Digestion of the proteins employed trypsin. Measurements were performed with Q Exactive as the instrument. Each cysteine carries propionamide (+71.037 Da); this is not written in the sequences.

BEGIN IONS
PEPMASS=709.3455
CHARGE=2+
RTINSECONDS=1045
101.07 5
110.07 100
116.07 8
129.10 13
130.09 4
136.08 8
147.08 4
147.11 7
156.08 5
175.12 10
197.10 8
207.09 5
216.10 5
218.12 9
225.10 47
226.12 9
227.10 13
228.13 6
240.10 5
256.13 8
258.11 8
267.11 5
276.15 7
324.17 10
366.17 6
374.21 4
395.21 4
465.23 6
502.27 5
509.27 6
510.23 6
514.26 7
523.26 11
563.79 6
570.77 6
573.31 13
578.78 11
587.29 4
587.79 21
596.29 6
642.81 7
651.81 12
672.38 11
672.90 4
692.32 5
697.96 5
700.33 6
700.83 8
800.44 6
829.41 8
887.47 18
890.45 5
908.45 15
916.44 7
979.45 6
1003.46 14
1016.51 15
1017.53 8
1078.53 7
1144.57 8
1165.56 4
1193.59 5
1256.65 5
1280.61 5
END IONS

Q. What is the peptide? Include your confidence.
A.
1) HSVATLNNAHEQP, firm

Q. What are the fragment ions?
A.
101.07  imm Q
110.07  imm H
116.07  y1
197.10  a2
207.09  b2-H2O
225.10  b2
226.12  y2-H2O
227.10  y2-NH3
228.13  int LN
240.10  int EQ-H2O
258.11  int EQ
267.11  int HE
324.17  b3
395.21  b4
510.23  y4
514.26  b10-H2O++
523.26  b10++
578.78  b11-H2O++
587.79  b11++
642.81  b12-H2O++
651.81  b12++
700.33  parent-H2O++
700.83  parent-NH3++
890.45  b9-H2O
908.45  b9
1193.59  y11
1280.61  y12

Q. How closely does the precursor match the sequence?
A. We calculate m/z 709.3446, so the error is +1.3 ppm.

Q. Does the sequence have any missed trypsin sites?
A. Zero.

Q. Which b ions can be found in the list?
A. b2, b3, b4, b9, b10, b11 and b12.